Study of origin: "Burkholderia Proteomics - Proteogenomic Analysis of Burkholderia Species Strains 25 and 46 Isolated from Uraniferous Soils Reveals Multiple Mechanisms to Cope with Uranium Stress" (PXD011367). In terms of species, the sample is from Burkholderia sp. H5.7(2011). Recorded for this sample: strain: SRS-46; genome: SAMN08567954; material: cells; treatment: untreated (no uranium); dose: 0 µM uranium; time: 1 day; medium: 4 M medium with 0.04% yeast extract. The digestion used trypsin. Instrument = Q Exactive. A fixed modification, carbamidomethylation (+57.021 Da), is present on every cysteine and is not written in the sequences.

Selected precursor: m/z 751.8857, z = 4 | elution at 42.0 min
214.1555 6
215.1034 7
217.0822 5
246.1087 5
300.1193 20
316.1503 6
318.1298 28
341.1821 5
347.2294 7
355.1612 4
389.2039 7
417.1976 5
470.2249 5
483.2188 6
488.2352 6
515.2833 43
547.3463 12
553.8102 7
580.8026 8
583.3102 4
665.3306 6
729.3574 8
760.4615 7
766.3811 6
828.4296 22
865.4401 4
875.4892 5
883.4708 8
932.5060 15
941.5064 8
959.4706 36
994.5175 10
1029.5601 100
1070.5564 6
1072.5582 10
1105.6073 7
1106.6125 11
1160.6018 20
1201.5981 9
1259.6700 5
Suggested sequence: TTDVTGSIELPKDKEMVMPGDNVSITVK [strong]
Precursor error: -0.2 ppm
Residues the ladder does not order: T1-D3, T5-L10, P11-M16, N22-V23, S24-I25, T26-K28
Annotation: y10+ = 1029.5601, y10++ = 515.2833, b3+ = 318.1298, y11+ = 1160.6018, b3-H2O+ = 300.1193, y9+ = 932.5060, y5+ = 547.3463, y18++ = 994.5175, int(PKDKEM) = 729.3574, y11++ = 580.8026, y3+ = 347.2294, a4+ = 389.2039, y7+ = 760.4615, int(DV) = 215.1034, int(PGDNV) = 483.2188, int(TDV) = 316.1503, b4+ = 417.1976, y8+ = 875.4892, int(PKD) = 341.1821, int(TD) = 217.0822, y12+ = 1259.6700, int(TGS) = 246.1087